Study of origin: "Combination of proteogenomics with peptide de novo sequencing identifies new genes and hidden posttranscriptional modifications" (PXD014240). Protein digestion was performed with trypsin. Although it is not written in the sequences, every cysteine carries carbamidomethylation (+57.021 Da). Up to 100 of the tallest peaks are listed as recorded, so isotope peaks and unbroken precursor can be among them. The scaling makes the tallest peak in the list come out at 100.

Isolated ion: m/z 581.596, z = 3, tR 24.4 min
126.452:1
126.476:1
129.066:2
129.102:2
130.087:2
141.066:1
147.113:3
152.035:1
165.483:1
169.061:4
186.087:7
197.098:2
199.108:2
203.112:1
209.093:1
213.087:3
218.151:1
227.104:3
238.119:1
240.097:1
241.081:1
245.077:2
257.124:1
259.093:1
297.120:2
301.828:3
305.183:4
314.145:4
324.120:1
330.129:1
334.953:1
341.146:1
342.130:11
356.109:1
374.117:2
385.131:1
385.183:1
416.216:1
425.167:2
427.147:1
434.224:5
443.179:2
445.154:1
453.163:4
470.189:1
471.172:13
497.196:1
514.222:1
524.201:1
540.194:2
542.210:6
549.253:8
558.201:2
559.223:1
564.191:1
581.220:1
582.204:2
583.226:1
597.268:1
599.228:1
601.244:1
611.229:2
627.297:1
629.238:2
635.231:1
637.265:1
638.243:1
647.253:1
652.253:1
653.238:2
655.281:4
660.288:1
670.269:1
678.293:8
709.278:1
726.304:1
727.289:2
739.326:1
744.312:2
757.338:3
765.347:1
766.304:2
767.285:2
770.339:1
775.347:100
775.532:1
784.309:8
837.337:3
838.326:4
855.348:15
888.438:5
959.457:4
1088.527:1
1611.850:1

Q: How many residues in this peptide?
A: Its length is 16 residues.

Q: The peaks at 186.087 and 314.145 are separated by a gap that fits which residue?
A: Between the peaks lies a gap of 128.058, matching glutamine (Q), for which the residue mass is 128.059.

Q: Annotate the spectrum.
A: y1 +K at 147.113, y2 +A at 218.151, y3 +S at 305.183, y4 +E at 434.224, y5 +D at 549.253, y6 +E at 678.293, y7 +P at 775.347, y8 +L at 888.438, y9 +A at 959.457, b2 +GQ at 186.087, b3 +Q at 314.145, b7 at 784.309, b8 +A at 855.348, y1-H2O at 129.102, y1-NH3 at 130.087, y4-H2O at 416.216, y6-H2O at 660.288, y7-H2O at 757.338, y14-H2O++ at 770.339, b2-NH3 at 169.061, b3-NH3 at 297.120, b6-H2O at 637.265, b6-NH3 at 638.243, b7-H2O at 766.304, b7-NH3 at 767.285, b8-H2O at 837.337, b8-NH3 at 838.326, int(PE-CO) at 199.108, int(PE-H2O) at 209.093, int(PD) at 213.087, int(PE) at 227.104, int(EE-H2O) at 241.081, int(DE) at 245.077, int(QQ) at 257.124, int(EE) at 259.093, int(PDE-H2O) at 324.120, int(EEA) at 330.129, int(QPD) at 341.146, int(PDE) at 342.130, int(DEE-H2O) at 356.109, int(DEE) at 374.117, int(DEEA) at 445.154, int(QPDE) at 470.189, int(PDEE) at 471.172, int(PDEEA) at 542.210, int(PEDES) at 558.201, int(PEDESA) at 629.238

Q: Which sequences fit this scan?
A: GQQPDEEALPEDESAK 99%

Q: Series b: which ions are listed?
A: b2, b3, b7 and b8.